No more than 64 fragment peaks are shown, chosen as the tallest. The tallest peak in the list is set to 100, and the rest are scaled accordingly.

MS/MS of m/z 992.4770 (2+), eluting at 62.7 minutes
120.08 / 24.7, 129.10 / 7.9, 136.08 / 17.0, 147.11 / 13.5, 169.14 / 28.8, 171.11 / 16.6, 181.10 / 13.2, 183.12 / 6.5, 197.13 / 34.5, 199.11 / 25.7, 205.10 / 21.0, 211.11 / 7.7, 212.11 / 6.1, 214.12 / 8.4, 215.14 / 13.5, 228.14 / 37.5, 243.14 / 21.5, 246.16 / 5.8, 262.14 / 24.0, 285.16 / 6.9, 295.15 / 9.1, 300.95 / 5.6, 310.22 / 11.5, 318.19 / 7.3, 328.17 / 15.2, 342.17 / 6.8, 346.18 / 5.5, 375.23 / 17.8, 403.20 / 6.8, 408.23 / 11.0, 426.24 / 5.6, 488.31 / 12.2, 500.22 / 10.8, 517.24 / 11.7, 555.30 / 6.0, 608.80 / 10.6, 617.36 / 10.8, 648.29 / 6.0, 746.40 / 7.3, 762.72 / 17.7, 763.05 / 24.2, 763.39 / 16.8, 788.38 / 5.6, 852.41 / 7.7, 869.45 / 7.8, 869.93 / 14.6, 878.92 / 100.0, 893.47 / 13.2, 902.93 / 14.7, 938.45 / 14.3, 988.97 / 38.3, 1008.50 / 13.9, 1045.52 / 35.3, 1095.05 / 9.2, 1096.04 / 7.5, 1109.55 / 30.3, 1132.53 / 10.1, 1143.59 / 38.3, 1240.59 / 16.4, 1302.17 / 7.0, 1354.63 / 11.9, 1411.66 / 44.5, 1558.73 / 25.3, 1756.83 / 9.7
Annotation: 120.08 = imm. F, 129.10 = y1-H2O, 147.11 = y1, 171.11 = internal-PT-CO, 181.10 = internal-PT-H2O, 199.11 = internal-PT, 205.10 = internal-FG, 211.11 = b2-NH3, 212.11 = internal-NP, 215.14 = internal-EL-CO, 228.14 = b2, 243.14 = internal-EL, 262.14 = y2, 328.17 = internal-PTF-H2O, 346.18 = internal-PTF, 375.23 = y3, 403.20 = internal-PTFG, 408.23 = b4-H2O, 426.24 = b4, 488.31 = y4, 555.30 = b5-H2O, 617.36 = y5, 648.29 = internal-PTFGNM, 746.40 = y6, 878.92 = y15²⁺, 893.47 = y7, 1008.50 = y8, 1109.55 = y9, 1240.59 = y10, 1354.63 = y11, 1411.66 = y12, 1558.73 = y13, 1756.83 = y15
Peptide: INPTFGNMTDFEELLDK
Certainty: highly likely, 90%
Competing matches: n/a
Mods: none; Molecular formula: C88H134N20O30S; Monoisotopic mass: 1982.9295 Da; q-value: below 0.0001; Measured neutral mass: 1982.939 Da

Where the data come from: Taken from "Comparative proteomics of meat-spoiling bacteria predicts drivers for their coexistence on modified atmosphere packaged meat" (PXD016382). Experimental condition: material: bacterial cells; medium: meat simulation medium; time: exponential growth phase. Digested with trypsin. Precursors were fragmented using HCD; instrument: Q Exactive HF-X.